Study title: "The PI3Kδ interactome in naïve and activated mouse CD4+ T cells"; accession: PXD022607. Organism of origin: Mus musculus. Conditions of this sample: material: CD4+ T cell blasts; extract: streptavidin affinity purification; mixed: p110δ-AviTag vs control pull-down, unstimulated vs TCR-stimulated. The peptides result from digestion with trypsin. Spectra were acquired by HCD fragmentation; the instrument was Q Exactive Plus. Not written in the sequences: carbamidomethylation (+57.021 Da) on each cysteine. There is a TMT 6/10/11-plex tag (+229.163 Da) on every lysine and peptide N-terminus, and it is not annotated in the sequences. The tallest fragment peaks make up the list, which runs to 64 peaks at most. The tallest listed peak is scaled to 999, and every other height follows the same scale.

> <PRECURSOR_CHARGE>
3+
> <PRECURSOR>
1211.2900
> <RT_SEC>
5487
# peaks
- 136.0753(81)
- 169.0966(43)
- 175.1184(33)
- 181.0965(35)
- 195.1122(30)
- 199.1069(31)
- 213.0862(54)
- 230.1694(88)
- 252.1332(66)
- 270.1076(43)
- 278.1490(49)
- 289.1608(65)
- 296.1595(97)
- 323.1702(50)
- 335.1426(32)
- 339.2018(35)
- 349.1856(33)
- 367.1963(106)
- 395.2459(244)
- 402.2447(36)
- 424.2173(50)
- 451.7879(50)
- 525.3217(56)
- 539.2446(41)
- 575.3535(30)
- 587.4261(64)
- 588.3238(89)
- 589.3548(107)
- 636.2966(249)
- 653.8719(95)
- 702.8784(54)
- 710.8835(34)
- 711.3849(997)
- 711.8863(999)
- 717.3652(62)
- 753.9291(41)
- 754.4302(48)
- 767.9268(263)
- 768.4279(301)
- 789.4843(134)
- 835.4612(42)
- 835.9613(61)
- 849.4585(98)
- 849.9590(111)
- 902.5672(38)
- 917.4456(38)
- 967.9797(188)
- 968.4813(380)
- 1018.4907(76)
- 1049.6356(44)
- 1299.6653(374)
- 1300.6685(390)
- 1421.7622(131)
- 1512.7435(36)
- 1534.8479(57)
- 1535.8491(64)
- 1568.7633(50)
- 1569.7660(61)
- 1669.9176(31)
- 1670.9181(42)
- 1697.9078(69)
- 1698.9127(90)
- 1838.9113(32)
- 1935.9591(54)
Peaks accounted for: 175.1184 (y1 +R), 289.1608 (y3 +GG), 402.2447 (y4 +L), 588.3238 (y5 +W), 717.3652 (y6 +E), 917.4456 (y8 +AE), 1018.4907 (y9 +T), 1299.6653 (y12 +PAL), 1568.7633 (y15 +GPD), 967.9797 (y19(2+)), 587.4261 (b1 +K), 789.4843 (b3 +SD), 395.2459 (b3(2+)), 902.5672 (b4 +L), 451.7879 (b4(2+)), 1049.6356 (b5 +F), 525.3217 (b5(2+)), 589.3548 (b6(2+) +Q), 653.8719 (b7(2+) +E), 1421.7622 (b8 +D), 711.3849 (b8(2+)), 1534.8479 (b9 +L), 767.9268 (b9(2+)), 1697.9078 (b10 +Y), 849.4585 (b10(2+)), 702.8784 (b8-17(2+)), 1669.9176 (a10), 169.0966 (internal-PA), 181.0965 (internal-PT-18), 195.1122 (internal-PP), 199.1069 (internal-PT), 213.0862 (internal-PD), 270.1076 (internal-GPD), 278.1490 (internal-PPT-18), 296.1595 (internal-PPT), 367.1963 (internal-PPTA), 424.2173 (internal-PPTAG), 539.2446 (internal-PTAGPD), 136.0753 (imm(Y)), 230.1694 (whole tag), 711.8863 (b8(2+) iso1), 768.4279 (b9(2+) iso1), 849.9590 (b10(2+) iso1), 968.4813 (y19(2+) iso1), 1300.6685 (y12 iso1), 1535.8491 (b9 iso1), 1569.7660 (y15 iso1), 1670.9181 (a10 iso1), 1698.9127 (b10 iso1)
Best candidate: KSDLFQEDLYPPTAGPDPALTAEEWLGGR, 99%
PTMs: only the fixed ones
Formula: C159[13C]8H253N37[15N]2O51
Monoisotopic mass: 3630.8612 Da
Backbone bonds with an ion: 18 of 28
Taxon: Mus musculus